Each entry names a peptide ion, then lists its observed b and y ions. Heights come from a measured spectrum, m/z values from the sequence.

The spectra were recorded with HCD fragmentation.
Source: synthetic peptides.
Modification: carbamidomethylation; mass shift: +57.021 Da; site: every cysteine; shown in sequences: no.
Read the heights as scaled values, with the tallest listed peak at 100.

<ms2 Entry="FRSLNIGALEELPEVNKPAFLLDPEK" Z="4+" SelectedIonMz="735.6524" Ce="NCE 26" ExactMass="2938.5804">
<peaks>
  <p mz="147.113" intensity="4" annotation="y1"/>
  <p mz="187.108" intensity="1" annotation="y3++"/>
  <p mz="276.155" intensity="1" annotation="y2"/>
  <p mz="304.177" intensity="1" annotation="b2"/>
  <p mz="309.672" intensity="1" annotation="b5++"/>
  <p mz="357.705" intensity="1" annotation="y6++"/>
  <p mz="366.214" intensity="1" annotation="b6++"/>
  <p mz="373.208" intensity="21" annotation="y3"/>
  <p mz="394.724" intensity="4" annotation="b7++"/>
  <p mz="430.243" intensity="11" annotation="b8++"/>
  <p mz="431.239" intensity="1" annotation="y7++"/>
  <p mz="486.785" intensity="6" annotation="b9++"/>
  <p mz="488.235" intensity="3" annotation="y4"/>
  <p mz="504.293" intensity="1" annotation="b4"/>
  <p mz="515.284" intensity="5" annotation="y9++"/>
  <p mz="532.959" intensity="25" annotation="y14+++"/>
  <p mz="551.306" intensity="10" annotation="b10++"/>
  <p mz="570.654" intensity="4" annotation="y15+++"/>
  <p mz="579.332" intensity="1" annotation="y10++"/>
  <p mz="601.319" intensity="3" annotation="y5"/>
  <p mz="615.828" intensity="17" annotation="b11++"/>
  <p mz="618.336" intensity="8" annotation="b5"/>
  <p mz="636.353" intensity="3" annotation="y11++"/>
  <p mz="672.370" intensity="4" annotation="b12++"/>
  <p mz="685.888" intensity="5" annotation="y12++"/>
  <p mz="694.377" intensity="3" annotation="y18+++"/>
  <p mz="714.403" intensity="4" annotation="y6"/>
  <p mz="731.420" intensity="9" annotation="b6"/>
  <p mz="750.409" intensity="3" annotation="y13++"/>
  <p mz="788.441" intensity="7" annotation="b7"/>
  <p mz="798.935" intensity="100" annotation="y14++"/>
  <p mz="855.477" intensity="11" annotation="y15++"/>
  <p mz="856.467" intensity="6" annotation="b23+++"/>
  <p mz="859.478" intensity="30" annotation="b8"/>
  <p mz="861.472" intensity="5" annotation="y7"/>
  <p mz="879.478" intensity="1" annotation="y24+++"/>
  <p mz="919.999" intensity="14" annotation="y16++"/>
  <p mz="932.509" intensity="2" annotation="y8"/>
  <p mz="972.562" intensity="8" annotation="b9"/>
  <p mz="984.520" intensity="16" annotation="y17++"/>
  <p mz="1029.562" intensity="10" annotation="y9"/>
  <p mz="1041.062" intensity="5" annotation="y18++"/>
  <p mz="1076.580" intensity="2" annotation="y19++"/>
  <p mz="1101.605" intensity="3" annotation="b10"/>
  <p mz="1230.648" intensity="9" annotation="b11"/>
  <p mz="1271.699" intensity="2" annotation="y11"/>
  <p mz="1343.732" intensity="4" annotation="b12"/>
  <p mz="1596.863" intensity="1" annotation="y14"/>
</peaks>
</ms2>

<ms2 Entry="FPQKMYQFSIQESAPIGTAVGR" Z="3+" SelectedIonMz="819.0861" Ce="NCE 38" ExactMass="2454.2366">
<peaks>
  <p mz="175.119" intensity="16" annotation="y1"/>
  <p mz="232.140" intensity="5" annotation="y2"/>
  <p mz="245.128" intensity="5" annotation="b2"/>
  <p mz="331.209" intensity="2" annotation="y3"/>
  <p mz="373.187" intensity="5" annotation="b3"/>
  <p mz="385.730" intensity="7" annotation="y8++"/>
  <p mz="402.246" intensity="5" annotation="y4"/>
  <p mz="501.282" intensity="4" annotation="b4"/>
  <p mz="503.294" intensity="3" annotation="y5"/>
  <p mz="560.315" intensity="36" annotation="y6"/>
  <p mz="579.276" intensity="3" annotation="b9++"/>
  <p mz="632.323" intensity="7" annotation="b5"/>
  <p mz="673.399" intensity="13" annotation="y7"/>
  <p mz="770.452" intensity="100" annotation="y8"/>
  <p mz="795.386" intensity="3" annotation="b6"/>
  <p mz="841.489" intensity="19" annotation="y9"/>
  <p mz="923.444" intensity="6" annotation="b7"/>
  <p mz="928.521" intensity="29" annotation="y10"/>
  <p mz="1057.564" intensity="23" annotation="y11"/>
  <p mz="1157.545" intensity="6" annotation="b9"/>
  <p mz="1185.622" intensity="11" annotation="y12"/>
  <p mz="1270.629" intensity="3" annotation="b10"/>
</peaks>
</ms2>

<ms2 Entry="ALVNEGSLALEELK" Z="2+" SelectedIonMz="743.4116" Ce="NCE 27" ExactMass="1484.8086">
<peaks>
  <p mz="147.113" intensity="13" annotation="y1"/>
  <p mz="185.128" intensity="75" annotation="b2"/>
  <p mz="260.197" intensity="11" annotation="y2"/>
  <p mz="284.197" intensity="25" annotation="b3"/>
  <p mz="389.239" intensity="11" annotation="y3"/>
  <p mz="398.240" intensity="12" annotation="b4"/>
  <p mz="518.282" intensity="21" annotation="y4"/>
  <p mz="527.282" intensity="19" annotation="b5"/>
  <p mz="601.817" intensity="10" annotation="y11++"/>
  <p mz="631.366" intensity="21" annotation="y5"/>
  <p mz="651.351" intensity="28" annotation="y12++"/>
  <p mz="702.403" intensity="35" annotation="y6"/>
  <p mz="784.420" intensity="5" annotation="b8"/>
  <p mz="815.487" intensity="17" annotation="y7"/>
  <p mz="855.457" intensity="6" annotation="b9"/>
  <p mz="902.519" intensity="22" annotation="y8"/>
  <p mz="959.541" intensity="100" annotation="y9"/>
  <p mz="1088.583" intensity="46" annotation="y10"/>
  <p mz="1202.626" intensity="87" annotation="y11"/>
  <p mz="1301.695" intensity="23" annotation="y12"/>
</peaks>
</ms2>

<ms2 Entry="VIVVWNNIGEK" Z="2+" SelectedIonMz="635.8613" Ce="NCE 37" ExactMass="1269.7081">
<peaks>
  <p mz="147.113" intensity="5" annotation="y1"/>
  <p mz="213.160" intensity="100" annotation="b2"/>
  <p mz="276.155" intensity="3" annotation="y2"/>
  <p mz="312.228" intensity="25" annotation="b3"/>
  <p mz="333.177" intensity="23" annotation="y3"/>
  <p mz="411.297" intensity="2" annotation="b4"/>
  <p mz="430.717" intensity="1" annotation="y7++"/>
  <p mz="446.261" intensity="17" annotation="y4"/>
  <p mz="480.251" intensity="1" annotation="y8++"/>
  <p mz="560.304" intensity="15" annotation="y5"/>
  <p mz="597.376" intensity="1" annotation="b5"/>
  <p mz="674.347" intensity="23" annotation="y6"/>
  <p mz="860.426" intensity="35" annotation="y7"/>
  <p mz="959.495" intensity="17" annotation="y8"/>
  <p mz="1058.563" intensity="13" annotation="y9"/>
  <p mz="1171.647" intensity="1" annotation="y10"/>
</peaks>
</ms2>